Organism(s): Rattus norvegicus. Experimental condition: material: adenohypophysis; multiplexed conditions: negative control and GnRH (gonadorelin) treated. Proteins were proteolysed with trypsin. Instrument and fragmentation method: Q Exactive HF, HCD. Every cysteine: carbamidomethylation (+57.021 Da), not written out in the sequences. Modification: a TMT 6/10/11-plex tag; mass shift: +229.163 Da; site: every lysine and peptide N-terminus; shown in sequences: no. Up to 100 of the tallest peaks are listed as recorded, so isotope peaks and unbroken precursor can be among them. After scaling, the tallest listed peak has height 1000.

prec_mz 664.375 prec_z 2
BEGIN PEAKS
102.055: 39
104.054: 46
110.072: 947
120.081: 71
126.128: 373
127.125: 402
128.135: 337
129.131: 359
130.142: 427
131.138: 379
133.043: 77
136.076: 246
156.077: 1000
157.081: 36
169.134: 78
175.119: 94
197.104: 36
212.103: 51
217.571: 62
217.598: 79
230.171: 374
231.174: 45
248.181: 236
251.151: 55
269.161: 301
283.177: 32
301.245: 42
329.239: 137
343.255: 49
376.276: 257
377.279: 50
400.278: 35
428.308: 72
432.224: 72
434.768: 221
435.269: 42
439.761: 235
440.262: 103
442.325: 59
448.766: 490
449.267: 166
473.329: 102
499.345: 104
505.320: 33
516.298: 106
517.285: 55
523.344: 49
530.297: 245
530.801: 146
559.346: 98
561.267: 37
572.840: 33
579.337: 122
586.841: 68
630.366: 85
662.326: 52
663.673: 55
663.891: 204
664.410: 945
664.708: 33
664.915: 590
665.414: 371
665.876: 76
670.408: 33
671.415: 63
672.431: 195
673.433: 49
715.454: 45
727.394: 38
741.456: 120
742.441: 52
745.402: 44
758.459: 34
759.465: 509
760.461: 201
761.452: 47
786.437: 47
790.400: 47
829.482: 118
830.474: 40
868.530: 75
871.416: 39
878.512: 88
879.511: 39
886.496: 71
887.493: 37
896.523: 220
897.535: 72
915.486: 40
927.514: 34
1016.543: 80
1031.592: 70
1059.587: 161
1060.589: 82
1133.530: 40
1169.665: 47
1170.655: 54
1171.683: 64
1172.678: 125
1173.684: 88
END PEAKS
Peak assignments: 104.054 [Imm-M], 110.072 [Imm-H], 126.128 [reporter], 127.125 [reporter], 128.135 [reporter], 129.131 [reporter], 130.142 [reporter], 131.138 [reporter], 136.076 [Imm-Y], 156.077 [y1], 157.081 [y1 isotope], 230.171 [whole tag], 231.174 [whole tag isotope], 251.151 [y2-H2O], 269.161 [y2], 301.245 [a1], 329.239 [b1], 428.308 [b2], 432.224 [y3], 439.761 [b6-H2O 2+], 440.262 [b6-H2O 2+ isotope], 448.766 [b6 2+], 449.267 [b6 2+ isotope], 530.297 [b7 2+], 530.801 [b7 2+ isotope], 559.346 [b3], 586.841 [b8 2+], 672.431 [b4], 673.433 [b4 isotope], 741.456 [b5-H2O], 759.465 [b5], 760.461 [b5 isotope], 868.530 [a6], 878.512 [b6-H2O], 879.511 [b6-H2O isotope], 896.523 [b6], 897.535 [b6 isotope], 1031.592 [a7], 1059.587 [b7], 1060.589 [b7 isotope], 1172.678 [b8], 1173.684 [b8 isotope]
Candidates, best first:
- VVMLSHYIH (confident)
PTMs: only the fixed ones; Theoretical neutral mass: 1326.7321 Da; Share of listed intensity explained: 62%; Bond coverage: 8 of 8; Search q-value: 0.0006; Peptide ends: one end was not made by the enzyme; Order not fixed by the main ion series: none